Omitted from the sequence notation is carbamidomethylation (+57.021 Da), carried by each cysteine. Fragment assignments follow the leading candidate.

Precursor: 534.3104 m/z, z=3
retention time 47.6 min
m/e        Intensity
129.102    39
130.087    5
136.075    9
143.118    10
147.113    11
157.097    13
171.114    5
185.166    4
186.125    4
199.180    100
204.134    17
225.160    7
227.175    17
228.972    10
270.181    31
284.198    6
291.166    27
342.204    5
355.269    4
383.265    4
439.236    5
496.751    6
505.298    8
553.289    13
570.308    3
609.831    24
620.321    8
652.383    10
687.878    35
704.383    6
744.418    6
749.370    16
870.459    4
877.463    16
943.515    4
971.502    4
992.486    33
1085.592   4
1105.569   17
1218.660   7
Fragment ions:
| m/z | ion |
|---|---|
| 147.113 | y_1 |
| 204.134 | y_2 |
| 291.166 | y_3 |
| 505.298 | y_5 |
| 620.321 | y_6 |
| 749.370 | y_7 |
| 877.463 | y_8 |
| 439.236 | y_8^2 |
| 992.486 | y_9 |
| 496.751 | y_9^2 |
| 1105.569 | y_10 |
| 553.289 | y_10^2 |
| 1218.660 | y_11 |
| 609.831 | y_11^2 |
| 687.878 | y_13^2 |
| 744.418 | y_14^2 |
| 227.175 | b_2 |
| 284.198 | b_3 |
| 383.265 | b_4 |
| 129.102 | y_1-H2O |
| 130.087 | y_1-NH3 |
| 186.125 | y_2-H2O |
| 199.180 | a_2 |
| 355.269 | a_4 |
| 143.118 | internal IG-CO |
| 157.097 | internal GV |
| 171.114 | internal IG |
| 270.181 | internal IGV |
| 342.204 | internal LLN[+0.9840] |
Candidates:
- LIGVLLN[+0.9840]KEDTISGK	very high, 99%
PTMs: deamidation on N7
Calculated mass: 1599.9083 Da
Mass error: +0.6 ppm
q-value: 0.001
Precursor neutral mass: 1599.909 Da
Stretches of unproven order: T11-I12

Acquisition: Sample conditions: organism: Metallosphaera javensis and Candidatus Micrarchaeota ARM-1; material: whole cells; treatment: co-culture with symbiont ARM-1. The proteins were cleaved with trypsin. Instrument = Orbitrap Exploris 480; fragmentation = HCD.